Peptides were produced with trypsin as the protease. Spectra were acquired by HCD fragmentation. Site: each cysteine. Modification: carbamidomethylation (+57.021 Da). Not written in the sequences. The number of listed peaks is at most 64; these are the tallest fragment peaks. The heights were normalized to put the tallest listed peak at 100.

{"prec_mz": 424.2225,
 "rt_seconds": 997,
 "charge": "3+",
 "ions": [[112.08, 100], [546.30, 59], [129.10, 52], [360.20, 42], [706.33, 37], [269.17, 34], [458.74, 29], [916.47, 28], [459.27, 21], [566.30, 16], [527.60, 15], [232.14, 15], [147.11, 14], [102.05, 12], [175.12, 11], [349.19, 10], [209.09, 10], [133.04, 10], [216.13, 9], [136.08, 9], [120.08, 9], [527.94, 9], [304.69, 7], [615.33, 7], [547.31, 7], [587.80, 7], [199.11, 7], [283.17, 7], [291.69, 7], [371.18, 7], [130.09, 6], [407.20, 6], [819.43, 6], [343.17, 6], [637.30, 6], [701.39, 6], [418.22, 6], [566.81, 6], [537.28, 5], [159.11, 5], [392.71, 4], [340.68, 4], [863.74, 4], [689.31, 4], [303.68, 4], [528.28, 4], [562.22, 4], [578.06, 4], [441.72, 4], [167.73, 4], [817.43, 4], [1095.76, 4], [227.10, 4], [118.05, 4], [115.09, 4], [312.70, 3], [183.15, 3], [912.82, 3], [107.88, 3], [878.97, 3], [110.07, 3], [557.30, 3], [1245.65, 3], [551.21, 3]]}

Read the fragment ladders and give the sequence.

Precursor m/z 424.2225, charge 3+, neutral mass 1269.646 Da.

y series, C-terminal residue first, counted from water plus a proton (19.018):
y1 175.12: +156.10 = R
y2 232.14: +57.02 = G
y3 360.20: +128.06 = Q
y4 459.27: +99.07 = V
y5 546.30: +87.03 = S
y6 706.33: +160.03 = C(+57.02)
y7 819.43: +113.10 = L/I
y8 916.47: +97.04 = P
Remaining mass between the last y ion and MH+: 354.18 = unidentified residues

Sequence with mass gaps: <354.18>PLCSVQGR. Each L may be isoleucine.

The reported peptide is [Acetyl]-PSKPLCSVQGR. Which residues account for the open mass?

The gap of 354.18 is [Acetyl]-PSK, calculated 354.190.
Its calculated mass is 1269.650 Da, and the precursor gives 1269.646.

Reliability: 99%
Fragment matches:
- y1 +R, 175.12
- y2 +G, 232.14
- y3 +Q, 360.20
- y4 +V, 459.27
- y5 +S, 546.30
- y6 +C, 706.33
- y7 +L, 819.43
- y8 +P, 916.47
- y8^2, 458.74
- y10^2 +SK, 566.30
- b2 +[Acetyl]-PS, 227.10
- b5^2 +KPL, 283.17
- y3-NH3, 343.17
- y5-H2O, 528.28
- y6-NH3, 689.31
- y10-H2O^2, 557.30
- b2-H2O, 209.09
- a1, 112.08
- a2, 199.11
- precursor-H2O^3, 418.22
- internal SK, 216.13
- imm C(cam), 133.04